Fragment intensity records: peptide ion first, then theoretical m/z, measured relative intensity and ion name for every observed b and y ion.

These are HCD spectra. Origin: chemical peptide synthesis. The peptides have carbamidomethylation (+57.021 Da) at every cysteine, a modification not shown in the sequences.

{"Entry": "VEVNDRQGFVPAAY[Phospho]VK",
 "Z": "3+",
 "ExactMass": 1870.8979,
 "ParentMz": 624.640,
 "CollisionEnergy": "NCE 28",
 "data": [[147.113, 2, "y1"], [229.118, 23, "b2"], [246.181, 2, "y2"], [328.187, 2, "b3"], [364.673, 59, "y6++"], [414.207, 2, "y7++"], [449.723, 4, "b8++"], [489.211, 3, "y3"], [523.257, 8, "b9++"], [560.248, 11, "y4"], [631.285, 12, "y5"], [658.332, 2, "y11++"], [713.358, 1, "b6"], [715.845, 3, "y12++"], [728.338, 100, "y6"], [772.867, 13, "y13++"], [822.401, 47, "y14++"], [827.406, 5, "y7"], [841.416, 1, "b7"], [886.922, 11, "y15++"], [898.438, 8, "b8"], [1045.506, 35, "b9"], [1144.575, 27, "b10"]]}

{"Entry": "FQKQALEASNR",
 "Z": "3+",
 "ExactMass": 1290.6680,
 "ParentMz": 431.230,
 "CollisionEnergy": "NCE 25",
 "data": [[175.119, 3, "y1"], [188.601, 1, "y3++"], [224.119, 3, "y4++"], [276.134, 12, "b2"], [289.162, 5, "y2"], [302.166, 7, "b5++"], [358.708, 6, "b6++"], [376.194, 29, "y3"], [404.229, 1, "b3"], [423.229, 6, "b7++"], [447.231, 72, "y4"], [458.748, 1, "b8++"], [508.778, 38, "y9++"], [532.288, 6, "b4"], [572.807, 10, "y10++"], [576.274, 100, "y5"], [603.325, 24, "b5"], [689.358, 10, "y6"], [716.409, 6, "b6"], [760.395, 6, "y7"], [845.452, 1, "b7"], [888.453, 5, "y8"]]}

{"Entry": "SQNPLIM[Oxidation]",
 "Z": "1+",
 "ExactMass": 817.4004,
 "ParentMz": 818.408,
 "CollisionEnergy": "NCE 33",
 "data": [[166.053, 8, "y1"], [216.098, 29, "b2"], [279.137, 39, "y2"], [330.141, 28, "b3"], [392.221, 5, "y3"], [427.194, 17, "b4"], [489.274, 100, "y4"], [540.278, 26, "b5"], [603.317, 10, "y5"], [653.362, 11, "b6"]]}

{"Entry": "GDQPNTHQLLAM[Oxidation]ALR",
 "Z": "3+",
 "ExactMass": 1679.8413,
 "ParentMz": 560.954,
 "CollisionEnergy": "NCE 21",
 "data": [[173.056, 7, "b2"], [175.119, 1, "y1"], [289.160, 2, "y5++"], [301.114, 12, "b3"], [345.702, 3, "y6++"], [359.240, 2, "y3"], [496.233, 5, "b9++"], [506.276, 6, "y4"], [534.803, 2, "y9++"], [552.775, 9, "b10++"], [577.313, 15, "y5"], [585.327, 3, "y10++"], [588.294, 2, "b11++"], [642.348, 3, "y11++"], [690.397, 9, "y6"], [690.874, 100, "y12++"], [754.904, 5, "y13++"], [991.459, 2, "b9"]]}

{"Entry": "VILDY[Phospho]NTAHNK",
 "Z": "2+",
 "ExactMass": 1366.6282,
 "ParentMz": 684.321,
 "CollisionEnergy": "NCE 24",
 "data": [[147.113, 4, "y1"], [213.160, 33, "b2"], [261.156, 7, "y2"], [326.244, 6, "b3"], [398.215, 4, "y3"], [441.271, 4, "b4"], [464.190, 2, "y7++"], [469.252, 3, "y4"], [521.703, 7, "y8++"], [570.299, 2, "y5"], [578.245, 100, "y9++"], [634.787, 20, "y10++"], [899.391, 1, "b7"], [927.372, 9, "y7"], [1042.399, 28, "y8"], [1107.487, 5, "b9"], [1155.483, 51, "y9"], [1221.530, 3, "b10"]]}

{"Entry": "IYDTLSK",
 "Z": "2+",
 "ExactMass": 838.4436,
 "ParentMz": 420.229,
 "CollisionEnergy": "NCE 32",
 "data": [[147.113, 14, "y1"], [234.145, 72, "y2"], [277.155, 6, "b2"], [347.229, 25, "y3"], [448.277, 39, "y4"], [493.229, 3, "b4"], [563.304, 73, "y5"], [726.367, 100, "y6"]]}

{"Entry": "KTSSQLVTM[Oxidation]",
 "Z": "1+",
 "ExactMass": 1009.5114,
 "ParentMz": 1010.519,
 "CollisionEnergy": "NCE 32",
 "data": [[267.101, 17, "y2"], [366.169, 6, "y3"], [532.273, 14, "b5"], [645.357, 66, "b6"], [744.425, 100, "b7"], [845.473, 34, "b8"]]}

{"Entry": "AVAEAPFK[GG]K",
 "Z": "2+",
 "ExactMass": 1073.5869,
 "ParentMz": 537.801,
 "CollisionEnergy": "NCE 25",
 "data": [[147.113, 7, "y1"], [171.113, 36, "b2"], [242.150, 19, "b3"], [352.708, 5, "y5++"], [371.193, 22, "b4"], [389.251, 5, "y2"], [442.230, 16, "b5"], [452.748, 25, "y7++"], [633.372, 100, "y4"], [704.409, 52, "y5"], [833.452, 31, "y6"], [904.489, 74, "y7"], [928.489, 4, "b8"]]}

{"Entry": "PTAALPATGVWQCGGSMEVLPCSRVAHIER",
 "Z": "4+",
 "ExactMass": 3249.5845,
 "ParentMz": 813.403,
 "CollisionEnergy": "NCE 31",
 "data": [[175.119, 23, "y1"], [199.108, 9, "b2"], [270.145, 18, "b3"], [304.162, 2, "y2"], [341.182, 48, "b4"], [440.759, 2, "y7++"], [454.266, 35, "b5"], [551.319, 4, "b6"], [554.305, 4, "y4"], [612.817, 30, "y10++"], [622.356, 6, "b7"], [669.359, 23, "y11++"], [718.893, 31, "y12++"], [729.347, 2, "y19+++"], [780.425, 22, "b9"], [783.414, 29, "y13++"], [848.935, 29, "y14++"], [879.493, 33, "b10"], [880.511, 14, "y7"], [892.451, 22, "y15++"], [920.961, 27, "y16++"], [933.116, 4, "y25+++"], [949.472, 81, "y17++"], [967.543, 2, "y8"], [1029.488, 100, "y18++"], [1065.573, 5, "b11"], [1093.517, 34, "y19++"], [1127.574, 3, "y9"], [1186.557, 23, "y20++"], [1193.631, 5, "b12"]]}